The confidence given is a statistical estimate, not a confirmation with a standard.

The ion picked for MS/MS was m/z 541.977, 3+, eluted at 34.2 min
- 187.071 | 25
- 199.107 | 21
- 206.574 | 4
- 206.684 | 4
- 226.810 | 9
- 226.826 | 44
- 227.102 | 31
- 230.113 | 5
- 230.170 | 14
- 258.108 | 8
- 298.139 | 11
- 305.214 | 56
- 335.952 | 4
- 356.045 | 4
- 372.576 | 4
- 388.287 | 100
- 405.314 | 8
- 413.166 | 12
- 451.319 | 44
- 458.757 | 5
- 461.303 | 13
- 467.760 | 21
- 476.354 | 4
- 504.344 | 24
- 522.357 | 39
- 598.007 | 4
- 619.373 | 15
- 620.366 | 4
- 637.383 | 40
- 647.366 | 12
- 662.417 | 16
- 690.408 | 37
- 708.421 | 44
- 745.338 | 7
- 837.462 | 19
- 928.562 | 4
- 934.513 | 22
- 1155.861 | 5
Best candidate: ADAK[+304.2071]PEADAK[+304.2071]
Match confidence: secure, 99%
Other contenders: n/a
Monoisotopic mass: 1622.9125 Da; Bond coverage: 8 of 9; Residues whose order the peaks leave open: A1-D2
Fragment ions:
- 187.071 | 25 = b2
- 199.107 | 21 = internal PE-CO
- 206.574 | 4 = n/a
- 206.684 | 4 = n/a
- 226.810 | 9 = n/a
- 226.826 | 44 = n/a
- 227.102 | 31 = internal PE
- 230.113 | 5 = a3
- 230.170 | 14 = n/a
- 258.108 | 8 = b3
- 298.139 | 11 = internal PEA
- 305.214 | 56 = whole tag
- 335.952 | 4 = n/a
- 356.045 | 4 = n/a
- 372.576 | 4 = n/a
- 388.287 | 100 = n/a
- 405.314 | 8 = n/a
- 413.166 | 12 = internal PEAD
- 451.319 | 44 = y1
- 458.757 | 5 = b6++
- 461.303 | 13 = n/a
- 467.760 | 21 = y6++
- 476.354 | 4 = n/a
- 504.344 | 24 = y2-H2O
- 522.357 | 39 = y2
- 598.007 | 4 = n/a
- 619.373 | 15 = y3-H2O
- 620.366 | 4 = n/a
- 637.383 | 40 = y3
- 647.366 | 12 = n/a
- 662.417 | 16 = a4
- 690.408 | 37 = b4
- 708.421 | 44 = y4
- 745.338 | 7 = n/a
- 837.462 | 19 = y5
- 928.562 | 4 = n/a
- 934.513 | 22 = y6
- 1155.861 | 5 = n/a

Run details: Proteolysis was carried out with trypsin. Measurements were performed with Orbitrap Fusion Lumos as the instrument.